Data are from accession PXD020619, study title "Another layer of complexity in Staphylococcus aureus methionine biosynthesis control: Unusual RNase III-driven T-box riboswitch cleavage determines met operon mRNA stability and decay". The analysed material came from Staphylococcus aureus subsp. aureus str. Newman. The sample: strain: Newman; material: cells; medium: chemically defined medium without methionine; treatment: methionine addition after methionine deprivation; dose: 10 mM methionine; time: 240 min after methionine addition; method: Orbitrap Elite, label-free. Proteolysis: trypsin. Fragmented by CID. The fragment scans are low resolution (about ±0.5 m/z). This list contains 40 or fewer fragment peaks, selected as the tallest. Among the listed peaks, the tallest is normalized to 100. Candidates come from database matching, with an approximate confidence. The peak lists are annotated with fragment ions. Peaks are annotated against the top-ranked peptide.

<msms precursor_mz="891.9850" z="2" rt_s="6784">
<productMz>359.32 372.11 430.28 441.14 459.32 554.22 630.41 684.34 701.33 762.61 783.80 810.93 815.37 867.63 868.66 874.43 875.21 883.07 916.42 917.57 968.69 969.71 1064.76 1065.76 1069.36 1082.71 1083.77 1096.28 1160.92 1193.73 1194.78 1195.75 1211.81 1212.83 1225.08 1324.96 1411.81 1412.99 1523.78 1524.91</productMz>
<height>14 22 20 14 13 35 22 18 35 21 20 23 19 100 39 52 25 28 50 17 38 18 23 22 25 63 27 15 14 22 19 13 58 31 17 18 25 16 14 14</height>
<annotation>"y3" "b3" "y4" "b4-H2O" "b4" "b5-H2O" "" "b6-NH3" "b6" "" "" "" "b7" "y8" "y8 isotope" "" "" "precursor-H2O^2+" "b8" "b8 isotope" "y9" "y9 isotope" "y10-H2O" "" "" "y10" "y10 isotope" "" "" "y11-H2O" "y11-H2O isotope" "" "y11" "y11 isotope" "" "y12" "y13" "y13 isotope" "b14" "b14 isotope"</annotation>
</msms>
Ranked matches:
1. [Carbamidomethyl]-ANESLENTPNLLAVLK: moderate